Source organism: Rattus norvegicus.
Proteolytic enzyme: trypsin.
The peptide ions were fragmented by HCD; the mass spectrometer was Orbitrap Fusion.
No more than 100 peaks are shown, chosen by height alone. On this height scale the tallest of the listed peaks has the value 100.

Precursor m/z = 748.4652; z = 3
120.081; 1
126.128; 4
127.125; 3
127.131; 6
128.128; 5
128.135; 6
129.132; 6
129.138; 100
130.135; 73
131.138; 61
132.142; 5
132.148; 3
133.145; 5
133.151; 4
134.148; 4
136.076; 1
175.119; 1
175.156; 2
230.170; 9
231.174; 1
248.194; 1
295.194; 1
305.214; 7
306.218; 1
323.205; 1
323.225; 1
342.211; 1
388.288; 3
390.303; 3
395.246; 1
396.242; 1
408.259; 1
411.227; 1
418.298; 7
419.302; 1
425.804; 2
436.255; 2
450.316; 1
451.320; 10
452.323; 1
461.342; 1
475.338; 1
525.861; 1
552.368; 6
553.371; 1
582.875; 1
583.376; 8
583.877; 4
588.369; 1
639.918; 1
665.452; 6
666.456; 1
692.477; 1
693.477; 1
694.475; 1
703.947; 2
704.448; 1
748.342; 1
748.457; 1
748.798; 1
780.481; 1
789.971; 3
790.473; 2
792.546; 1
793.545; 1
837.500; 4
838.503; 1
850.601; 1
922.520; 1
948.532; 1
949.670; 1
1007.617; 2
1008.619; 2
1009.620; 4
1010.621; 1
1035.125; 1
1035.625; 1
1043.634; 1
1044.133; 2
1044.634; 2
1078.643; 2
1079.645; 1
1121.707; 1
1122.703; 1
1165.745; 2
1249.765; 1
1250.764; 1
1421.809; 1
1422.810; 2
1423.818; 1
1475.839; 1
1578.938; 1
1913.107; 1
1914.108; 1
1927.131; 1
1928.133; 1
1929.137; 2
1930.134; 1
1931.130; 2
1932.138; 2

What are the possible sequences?
[TMTpro]-IK[TMTpro]VTDLQGDLTK[TMTpro]
Estimated confidence: confident

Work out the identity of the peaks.
tag reporter = 126.128, tag reporter = 127.125, tag reporter = 127.131, tag reporter = 128.128, tag reporter = 128.135, tag reporter = 129.132, tag reporter = 129.138, tag reporter = 130.135, tag reporter = 131.138, tag reporter = 132.142, tag reporter = 132.148, tag reporter = 133.145, tag reporter = 133.151, tag reporter = 134.148, tag ion = 305.214, tag ion isotope = 306.218, a1 = 390.303, b1 = 418.298, b1 isotope = 419.302, b2^2+ = 425.804, y1 = 451.320, y1 isotope = 452.323, b3^2+ = 475.338, b4^2+ = 525.861, y2 = 552.368, y2 isotope = 553.371, b5^2+ = 583.376, b5^2+ isotope = 583.877, b6^2+ = 639.918, y3 = 665.452, y3 isotope = 666.456, b7^2+ = 703.947, b7^2+ isotope = 704.448, internal K[TMTpro]VTD = 748.457, y4 = 780.481, b9^2+ = 789.971, b9^2+ isotope = 790.473, y5 = 837.500, y5 isotope = 838.503, b2 = 850.601, y6-NH3 = 948.532, b3 = 949.670, y7 = 1078.643, y7 isotope = 1079.645, b5 = 1165.745, b9 = 1578.938